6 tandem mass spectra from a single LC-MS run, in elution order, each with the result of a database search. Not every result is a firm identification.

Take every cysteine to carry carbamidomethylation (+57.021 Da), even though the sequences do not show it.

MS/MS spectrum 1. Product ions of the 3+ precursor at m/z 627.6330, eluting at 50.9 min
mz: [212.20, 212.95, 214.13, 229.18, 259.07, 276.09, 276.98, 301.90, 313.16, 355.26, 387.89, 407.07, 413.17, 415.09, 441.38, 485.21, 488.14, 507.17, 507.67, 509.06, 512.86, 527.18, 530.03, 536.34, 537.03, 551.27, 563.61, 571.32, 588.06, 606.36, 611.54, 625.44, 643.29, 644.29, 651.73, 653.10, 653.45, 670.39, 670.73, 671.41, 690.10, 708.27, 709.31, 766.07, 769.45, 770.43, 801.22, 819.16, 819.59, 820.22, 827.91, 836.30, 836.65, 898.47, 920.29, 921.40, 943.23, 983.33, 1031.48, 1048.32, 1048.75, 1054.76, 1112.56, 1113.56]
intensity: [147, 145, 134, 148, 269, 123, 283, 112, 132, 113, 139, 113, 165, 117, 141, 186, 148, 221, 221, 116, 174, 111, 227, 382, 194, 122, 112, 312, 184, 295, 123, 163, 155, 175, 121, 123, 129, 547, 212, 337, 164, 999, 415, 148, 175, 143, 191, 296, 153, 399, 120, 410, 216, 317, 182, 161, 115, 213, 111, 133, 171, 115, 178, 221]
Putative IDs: {"KIQGGSVVEM(ox)QGDEMTR": "secure, 99%"}
Explained intensity: 38%
Marked peaks:
y2: 276.09
y3: 407.07
y4: 536.34
b6: 571.32
y10^2: 606.36
b7-NH3: 653.45
b7: 670.39
y6: 708.27
y6 M+1: 709.31
b8: 769.45
y15^2: 820.22
y7: 836.30
b9: 898.47
y8: 983.33
y9: 1112.56

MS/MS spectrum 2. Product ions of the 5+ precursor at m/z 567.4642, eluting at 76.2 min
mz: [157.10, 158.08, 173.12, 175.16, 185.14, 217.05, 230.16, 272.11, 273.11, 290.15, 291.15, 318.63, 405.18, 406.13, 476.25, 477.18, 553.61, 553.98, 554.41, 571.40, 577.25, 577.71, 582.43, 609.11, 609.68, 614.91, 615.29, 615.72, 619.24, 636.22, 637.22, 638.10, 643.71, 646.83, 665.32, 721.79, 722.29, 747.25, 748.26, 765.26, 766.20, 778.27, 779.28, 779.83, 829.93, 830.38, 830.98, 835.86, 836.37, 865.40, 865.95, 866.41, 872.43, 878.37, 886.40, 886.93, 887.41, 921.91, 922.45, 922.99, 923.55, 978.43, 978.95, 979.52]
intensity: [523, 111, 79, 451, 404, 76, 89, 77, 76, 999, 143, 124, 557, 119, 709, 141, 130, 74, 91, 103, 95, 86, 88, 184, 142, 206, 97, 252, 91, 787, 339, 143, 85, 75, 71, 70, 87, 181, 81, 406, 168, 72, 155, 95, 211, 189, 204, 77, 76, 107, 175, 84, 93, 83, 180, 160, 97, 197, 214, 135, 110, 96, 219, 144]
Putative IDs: {"LATDLTKVNKECCHGDLLECADDR": "secure, 99%"}
Explained intensity: 58%
Marked peaks:
a2 or y1-H2O: 157.10
y1: 175.16
b2: 185.14
y2-H2O: 272.11
y2: 290.15
y5^2: 318.63
y3: 405.18
y3 M+1: 406.13
y4: 476.25
y4 M+1: 477.18
y9^2: 553.98
y10^2: 582.43
b6: 615.29
y5-NH3: 619.24
y5: 636.22
y5 M+1: 637.22
y12-H2O^2: 721.79
y6-H2O: 747.25
y6: 765.26
y6 M+1: 766.20
b14^2: 835.86
y7: 878.37
b16^2: 921.91
b17^2: 978.95

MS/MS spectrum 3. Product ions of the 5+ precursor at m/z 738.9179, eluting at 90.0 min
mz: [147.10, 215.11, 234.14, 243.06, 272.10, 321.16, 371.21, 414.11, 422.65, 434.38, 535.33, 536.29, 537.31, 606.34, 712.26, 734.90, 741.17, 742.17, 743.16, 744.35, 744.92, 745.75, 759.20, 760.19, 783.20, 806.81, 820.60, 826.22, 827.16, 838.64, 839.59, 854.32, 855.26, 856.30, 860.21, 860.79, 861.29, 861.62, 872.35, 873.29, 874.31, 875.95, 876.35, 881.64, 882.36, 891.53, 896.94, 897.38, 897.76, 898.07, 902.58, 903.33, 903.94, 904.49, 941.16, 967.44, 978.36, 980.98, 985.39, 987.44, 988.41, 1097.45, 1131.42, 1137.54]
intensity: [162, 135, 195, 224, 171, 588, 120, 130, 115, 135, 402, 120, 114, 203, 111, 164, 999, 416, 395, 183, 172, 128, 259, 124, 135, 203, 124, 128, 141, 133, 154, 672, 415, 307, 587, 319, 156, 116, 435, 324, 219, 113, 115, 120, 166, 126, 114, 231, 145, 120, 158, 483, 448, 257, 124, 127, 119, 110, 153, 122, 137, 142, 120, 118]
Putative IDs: {"ECCHGDLLECADDRAELAKYM(ox)CENQATISSK": "probable, 90%"}
Explained intensity: 40%
Marked peaks:
y1: 147.10
y2: 234.14
b2-H2O: 272.10
y3: 321.16
y4: 434.38
y5: 535.33
y5 M+1: 536.29
y6: 606.34
b6-H2O: 741.17
b6-H2O M+1: 742.17
b6: 759.20
b6 M+1: 760.19
b7-H2O: 854.32
b7-H2O M+1: 855.26
b7: 872.35
b8-H2O: 967.44
b8: 985.39
y10: 1137.54

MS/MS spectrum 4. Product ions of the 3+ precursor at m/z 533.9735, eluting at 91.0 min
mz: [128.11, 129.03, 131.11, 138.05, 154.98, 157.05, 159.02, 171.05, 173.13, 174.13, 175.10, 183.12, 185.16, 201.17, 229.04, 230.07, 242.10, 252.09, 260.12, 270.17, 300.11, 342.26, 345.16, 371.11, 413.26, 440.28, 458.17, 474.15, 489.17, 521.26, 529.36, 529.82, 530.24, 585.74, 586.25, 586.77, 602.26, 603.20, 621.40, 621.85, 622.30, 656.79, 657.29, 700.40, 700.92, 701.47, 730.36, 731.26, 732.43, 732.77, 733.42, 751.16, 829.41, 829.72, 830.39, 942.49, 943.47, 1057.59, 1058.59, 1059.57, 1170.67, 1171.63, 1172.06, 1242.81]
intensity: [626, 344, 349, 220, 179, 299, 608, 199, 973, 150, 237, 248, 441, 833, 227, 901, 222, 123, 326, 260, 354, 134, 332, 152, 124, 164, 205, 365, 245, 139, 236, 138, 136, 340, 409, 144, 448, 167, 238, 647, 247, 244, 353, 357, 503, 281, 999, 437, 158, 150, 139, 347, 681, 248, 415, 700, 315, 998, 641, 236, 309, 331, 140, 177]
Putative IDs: {"VTSAALDLVKQEGLR": "secure, 99%"}
Explained intensity: 53%
Marked peaks:
y1-H2O: 157.05
a2 or y3^2: 173.13
y1: 175.10
b2-H2O: 183.12
b2: 201.17
a3: 260.12
y2-H2O or b3-H2O: 270.17
y3: 345.16
y4: 474.15
y9^2: 529.36
y10^2: 586.25
y5: 602.26
y5 M+1: 603.20
y11^2: 621.85
y12^2 or b13^2: 656.79
y13^2: 700.40
y6: 730.36
y6 M+1: 731.26
y14^2: 751.16
y7: 829.41
y8: 942.49
y8 M+1: 943.47
y9: 1057.59
y9 M+1: 1058.59
y10: 1170.67

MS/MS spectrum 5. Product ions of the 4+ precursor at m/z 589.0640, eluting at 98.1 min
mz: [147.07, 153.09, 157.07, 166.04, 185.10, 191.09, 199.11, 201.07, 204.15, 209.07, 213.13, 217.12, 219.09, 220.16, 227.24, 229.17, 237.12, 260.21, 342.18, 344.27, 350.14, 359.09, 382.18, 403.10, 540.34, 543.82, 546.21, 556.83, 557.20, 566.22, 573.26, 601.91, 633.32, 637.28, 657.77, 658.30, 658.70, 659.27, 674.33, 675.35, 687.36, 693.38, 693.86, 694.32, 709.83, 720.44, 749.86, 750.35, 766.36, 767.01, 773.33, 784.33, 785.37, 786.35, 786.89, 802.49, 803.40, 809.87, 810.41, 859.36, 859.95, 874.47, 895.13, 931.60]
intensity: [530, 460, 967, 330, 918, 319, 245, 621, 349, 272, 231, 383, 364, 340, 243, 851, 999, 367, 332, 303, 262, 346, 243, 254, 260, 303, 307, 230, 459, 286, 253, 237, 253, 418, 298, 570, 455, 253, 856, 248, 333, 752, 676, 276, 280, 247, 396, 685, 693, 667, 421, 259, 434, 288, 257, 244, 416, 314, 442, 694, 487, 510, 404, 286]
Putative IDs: {"ALM(ox)AYAFALAGNQNKRDEILK": "favoured, 80%", "ALM(ox)AYAFALAGNQDKRNEILK": "outside chance, 15%"}
The evidence is split between these peptides.
Marked peaks (best match):
y1: 147.07
a2: 157.07
b2: 185.10
y2: 260.21
b4: 403.10
b5: 566.22
y15^3: 573.26
b6: 637.28
y11^2: 658.30
y12^2: 693.38
y13^2: 750.35
y6: 773.33
b7: 784.33
y14^2: 785.37
y15^2: 859.36

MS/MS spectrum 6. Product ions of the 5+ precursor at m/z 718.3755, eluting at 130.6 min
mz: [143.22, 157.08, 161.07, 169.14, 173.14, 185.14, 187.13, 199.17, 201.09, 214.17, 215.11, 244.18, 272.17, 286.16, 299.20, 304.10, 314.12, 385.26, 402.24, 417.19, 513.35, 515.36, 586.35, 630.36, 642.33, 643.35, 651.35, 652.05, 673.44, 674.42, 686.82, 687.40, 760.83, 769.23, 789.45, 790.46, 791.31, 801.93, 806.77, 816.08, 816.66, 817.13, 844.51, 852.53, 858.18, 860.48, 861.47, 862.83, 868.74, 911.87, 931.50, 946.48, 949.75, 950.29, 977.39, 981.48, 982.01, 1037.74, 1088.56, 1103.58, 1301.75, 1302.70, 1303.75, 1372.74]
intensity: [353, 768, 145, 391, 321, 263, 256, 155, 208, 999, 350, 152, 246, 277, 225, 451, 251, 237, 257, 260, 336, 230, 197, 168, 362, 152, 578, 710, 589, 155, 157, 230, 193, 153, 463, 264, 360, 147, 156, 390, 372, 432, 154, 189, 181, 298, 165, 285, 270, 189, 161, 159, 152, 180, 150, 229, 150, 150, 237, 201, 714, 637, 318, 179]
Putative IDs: {"AAAITSDLLESLGRDGHFTLFAPTNEAFEKLPR": "secure, 99%"}
Explained intensity: 48%
Marked peaks:
b2: 143.22
y1-H2O: 157.08
b3: 214.17
y2: 272.17
a4: 299.20
y3: 385.26
y4: 513.35
b6: 515.36
b7: 630.36
y5: 642.33
y5 M+1: 643.35
y11^2: 651.35
y17^3: 673.44
y6: 789.45
y6 M+1: 790.46
y21^3: 801.93
y14^2: 817.13
y7: 860.48
y7 M+1: 861.47
y23^3: 868.74
y9: 1103.58
y11: 1301.75
y11 M+1: 1302.70
y12: 1372.74

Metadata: Sample origin: Mus musculus. Protein digestion was performed with trypsin. The fragment scans are low resolution (about ±0.5 m/z).